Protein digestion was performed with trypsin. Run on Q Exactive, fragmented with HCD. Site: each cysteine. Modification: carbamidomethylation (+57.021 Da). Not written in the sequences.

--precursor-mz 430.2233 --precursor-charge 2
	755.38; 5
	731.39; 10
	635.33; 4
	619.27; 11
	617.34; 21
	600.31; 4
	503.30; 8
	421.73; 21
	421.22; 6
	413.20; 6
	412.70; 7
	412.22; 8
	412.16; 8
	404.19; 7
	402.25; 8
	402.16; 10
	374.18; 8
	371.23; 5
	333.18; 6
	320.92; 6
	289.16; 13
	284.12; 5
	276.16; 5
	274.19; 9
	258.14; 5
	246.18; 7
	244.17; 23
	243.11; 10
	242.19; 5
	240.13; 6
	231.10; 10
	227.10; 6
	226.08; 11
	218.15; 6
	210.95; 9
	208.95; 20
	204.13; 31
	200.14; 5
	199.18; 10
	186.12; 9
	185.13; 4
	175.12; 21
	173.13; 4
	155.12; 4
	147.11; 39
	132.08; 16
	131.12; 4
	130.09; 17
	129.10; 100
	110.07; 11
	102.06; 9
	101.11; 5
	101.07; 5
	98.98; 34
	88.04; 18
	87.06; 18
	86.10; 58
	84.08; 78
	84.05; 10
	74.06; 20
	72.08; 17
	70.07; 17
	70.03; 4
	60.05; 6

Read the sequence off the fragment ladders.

Since the precursor at m/z 430.2233 has charge 2+, its neutral mass is 858.432 Da.

In the y series, reading runs from the C-terminus and begins at water plus a proton (19.018):
y1 175.12: +156.10 = R
y2 289.16: +114.04 = N
y3 402.25: +113.09 = L/I
y4 503.30: +101.05 = T
y5 617.34: +114.04 = N
Remainder from the last y ion to MH+: 242.10 = a gap that fits N + Q (order open)

That gives [gap 242.10]NTLNR; these steps do not settle the rest. Read L as L or I.

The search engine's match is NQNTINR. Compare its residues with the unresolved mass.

242.10: NQ, 242.102 by calculation
Calculated mass 858.431 Da; observed 858.432 Da.

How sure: 0.98
Fragment annotation:
* 175.12 = y1
* 289.16 = y2
* 402.25 = y3
* 503.30 = y4
* 617.34 = y5
* 243.11 = b2
* 600.31 = y5-NH3
* 226.08 = b2-NH3
* 87.06 = a1
* 421.22 = precursor-H2O^2
* 74.06 = immonium T
* 84.05 = immonium Q-NH3
* 86.10 = immonium L/I
* 101.07 = immonium Q